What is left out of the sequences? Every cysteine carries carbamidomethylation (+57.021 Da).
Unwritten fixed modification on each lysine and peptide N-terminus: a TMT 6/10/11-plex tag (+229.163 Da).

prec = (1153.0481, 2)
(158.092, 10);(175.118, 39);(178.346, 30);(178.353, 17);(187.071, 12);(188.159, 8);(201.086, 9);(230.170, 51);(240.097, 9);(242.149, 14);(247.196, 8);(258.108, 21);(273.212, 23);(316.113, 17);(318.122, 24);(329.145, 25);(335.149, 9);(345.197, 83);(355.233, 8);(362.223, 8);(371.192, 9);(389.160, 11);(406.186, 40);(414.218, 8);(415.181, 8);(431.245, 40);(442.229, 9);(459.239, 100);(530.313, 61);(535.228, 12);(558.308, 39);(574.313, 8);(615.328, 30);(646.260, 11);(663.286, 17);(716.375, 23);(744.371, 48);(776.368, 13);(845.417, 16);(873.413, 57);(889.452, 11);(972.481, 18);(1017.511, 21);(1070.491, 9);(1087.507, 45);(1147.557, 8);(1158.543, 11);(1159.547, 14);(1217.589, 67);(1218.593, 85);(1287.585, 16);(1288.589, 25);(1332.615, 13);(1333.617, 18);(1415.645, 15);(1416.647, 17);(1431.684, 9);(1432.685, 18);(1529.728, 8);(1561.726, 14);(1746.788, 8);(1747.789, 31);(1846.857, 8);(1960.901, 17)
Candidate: DNVGEEVDAEQLIQEACR isolated at M+1 - 85% or none of these - 15%
Intensity explained: 88% | Backbone bonds with an ion: 17 of 17 | Observed mass: 2304.082 Da (M+1 peak) | Residues the ladder does not order: none
Assigned peaks:
| m/z | ion |
|---|---|
| 158.092 | y1-NH3 |
| 175.118 | y1 |
| 187.071 | GE internal |
| 201.086 | AE internal |
| 230.170 | tag ion |
| 240.097 | EQ-H2O internal |
| 242.149 | QL internal |
| 258.108 | EQ internal |
| 316.113 | GEE internal |
| 318.122 | y2-NH3 |
| 329.145 | AEQ internal |
| 335.149 | y2 |
| 345.197 | b1 |
| 355.233 | QLI internal |
| 371.192 | EQL internal |
| 389.160 | y3-NH3 |
| 406.186 | y3 |
| 415.181 | VGEE internal |
| 431.245 | a2 |
| 442.229 | AEQL internal |
| 459.239 | b2 |
| 530.313 | a3 |
| 535.228 | y4 |
| 558.308 | b3 |
| 615.328 | b4 |
| 646.260 | y5-NH3 |
| 663.286 | y5 |
| 716.375 | a5 |
| 744.371 | b5 |
| 776.368 | y6 |
| 845.417 | a6 |
| 873.413 | b6 |
| 889.452 | y7 |
| 972.481 | b7 |
| 1017.511 | y8 |
| 1087.507 | b8 |
| 1158.543 | b9 |
| 1159.547 | b9 13C |
| 1217.589 | y10 |
| 1218.593 | y10 13C |
| 1287.585 | b10 |
| 1288.589 | b10 13C |
| 1332.615 | y11 |
| 1333.617 | y11 13C |
| 1415.645 | b11 |
| 1416.647 | b11 13C |
| 1431.684 | y12 |
| 1432.685 | y12 13C |
| 1746.788 | y15 |
| 1747.789 | y15 13C |

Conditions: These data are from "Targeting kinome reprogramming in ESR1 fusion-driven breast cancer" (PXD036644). Species listed for the study: Homo sapiens and Mus musculus. Proteins were cut into peptides with trypsin. The instrument was LTQ Orbitrap, and the fragmentation method was HCD.